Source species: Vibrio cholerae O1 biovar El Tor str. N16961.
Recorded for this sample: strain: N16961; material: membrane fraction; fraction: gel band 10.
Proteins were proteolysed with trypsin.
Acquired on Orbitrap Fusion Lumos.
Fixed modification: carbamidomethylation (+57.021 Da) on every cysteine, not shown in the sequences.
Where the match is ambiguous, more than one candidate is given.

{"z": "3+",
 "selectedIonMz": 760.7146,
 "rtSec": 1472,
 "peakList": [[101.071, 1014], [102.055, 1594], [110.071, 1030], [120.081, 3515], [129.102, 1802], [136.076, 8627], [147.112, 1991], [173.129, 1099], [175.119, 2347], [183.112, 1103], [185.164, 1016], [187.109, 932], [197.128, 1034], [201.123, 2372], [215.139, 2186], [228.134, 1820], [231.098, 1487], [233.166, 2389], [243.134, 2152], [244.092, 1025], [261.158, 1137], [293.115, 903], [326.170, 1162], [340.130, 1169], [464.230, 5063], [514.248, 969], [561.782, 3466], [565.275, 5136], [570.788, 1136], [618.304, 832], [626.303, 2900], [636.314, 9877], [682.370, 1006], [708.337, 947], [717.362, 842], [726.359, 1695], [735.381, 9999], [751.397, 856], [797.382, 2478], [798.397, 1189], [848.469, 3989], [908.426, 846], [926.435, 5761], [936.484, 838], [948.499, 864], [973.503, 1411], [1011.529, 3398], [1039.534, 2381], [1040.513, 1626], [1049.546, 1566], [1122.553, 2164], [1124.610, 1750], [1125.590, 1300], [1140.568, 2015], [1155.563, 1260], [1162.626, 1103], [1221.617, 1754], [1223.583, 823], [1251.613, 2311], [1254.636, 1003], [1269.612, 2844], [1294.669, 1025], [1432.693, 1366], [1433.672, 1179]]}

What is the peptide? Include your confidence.
EIQHFAAELTEYLVATGMTR [0.99]

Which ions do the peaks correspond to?
101.071 -> immonium Q | 102.055 -> a1 | 110.071 -> immonium H | 120.081 -> immonium F | 136.076 -> immonium Y | 175.119 -> y1 | 215.139 -> a2 | 231.098 -> internal TE | 243.134 -> b2 | 293.115 -> internal EY | 464.230 -> y4 | 561.782 -> b10-H2O++ | 565.275 -> y5 | 570.788 -> b10++ | 618.304 -> y6-H2O | 626.303 -> b11-H2O++ | 636.314 -> y6 | 708.337 -> b6-H2O | 717.362 -> y7-H2O | 726.359 -> b6 | 735.381 -> y7 | 848.469 -> y8 | 908.426 -> b8-H2O | 926.435 -> b8 | 1011.529 -> y9 | 1039.534 -> b9 | 1122.553 -> b10-H2O | 1140.568 -> b10 | 1251.613 -> b11-H2O | 1269.612 -> b11 | 1432.693 -> b12

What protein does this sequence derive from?
Transcriptional regulator, TetR family (VC_0152, Q9KVJ2), residues 130 to 149.

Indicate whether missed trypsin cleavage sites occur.
Missed sites: 0.

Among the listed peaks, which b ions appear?
b2, b6, b8, b9, b10, b11 and b12.